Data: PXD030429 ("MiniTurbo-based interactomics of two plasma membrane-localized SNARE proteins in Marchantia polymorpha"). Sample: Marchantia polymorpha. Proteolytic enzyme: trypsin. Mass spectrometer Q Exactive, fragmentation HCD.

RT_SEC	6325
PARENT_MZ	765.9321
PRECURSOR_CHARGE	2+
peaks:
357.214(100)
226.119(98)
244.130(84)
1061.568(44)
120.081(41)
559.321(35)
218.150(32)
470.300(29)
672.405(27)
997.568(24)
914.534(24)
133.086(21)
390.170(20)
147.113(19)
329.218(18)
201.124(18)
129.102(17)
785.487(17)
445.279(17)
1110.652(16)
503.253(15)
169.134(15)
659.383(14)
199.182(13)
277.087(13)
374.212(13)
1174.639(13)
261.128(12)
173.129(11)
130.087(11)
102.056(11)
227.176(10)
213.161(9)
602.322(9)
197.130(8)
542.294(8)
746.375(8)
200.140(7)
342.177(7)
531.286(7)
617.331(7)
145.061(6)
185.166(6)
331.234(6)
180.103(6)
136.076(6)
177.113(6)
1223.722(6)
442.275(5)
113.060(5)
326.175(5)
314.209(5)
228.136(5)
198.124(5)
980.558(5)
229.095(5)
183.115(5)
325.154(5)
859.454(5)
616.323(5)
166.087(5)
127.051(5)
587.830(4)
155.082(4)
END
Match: (carb)-TVLIM(ox)ELINNIAK (prob. 0.90)
PTMs: carbamylation on the N-terminus and oxidation on M5 | Chemical formula: C67H119N17O21S | Calculated monoisotopic mass: 1529.8487 Da | Error: +0.6 ppm | Residues whose order the peaks leave open: none
What each peak is:
- y_1, 147.113
- y_2, 218.150
- y_3, 331.234
- y_4, 445.279
- y_5, 559.321
- y_6, 672.405
- y_7, 785.487
- y_8, 914.534
- y_9, 1061.568
- y_9²⁺, 531.286
- y_10²⁺, 587.830
- b_1, 145.061
- b_2, 244.130
- b_3, 357.214
- b_4, 470.300
- b_5, 617.331
- b_6, 746.375
- b_7, 859.454
- y_1-H2O, 129.102
- y_1-NH3, 130.087
- y_2-H2O, 200.140
- y_2-NH3, 201.124
- y_3-NH3, 314.209
- y_5-NH3, 542.294
- y_9-CH4SO, 997.568
- y_10-CH4SO, 1110.652
- b_2-H2O, 226.119
- a_3, 329.218
- int. VL-CO, 185.166
- int. LI-CO, 199.182
- int. VL, 213.161
- int. LI, 227.176
- int. IN, 228.136
- int. NN, 229.095
- int. IM(ox), 261.128
- int. M(ox)E, 277.087
- int. INN, 342.177
- int. LIM(ox), 374.212
- int. IM(ox)E, 390.170
- int. LIM(ox)E, 503.253
- immonium E, 102.056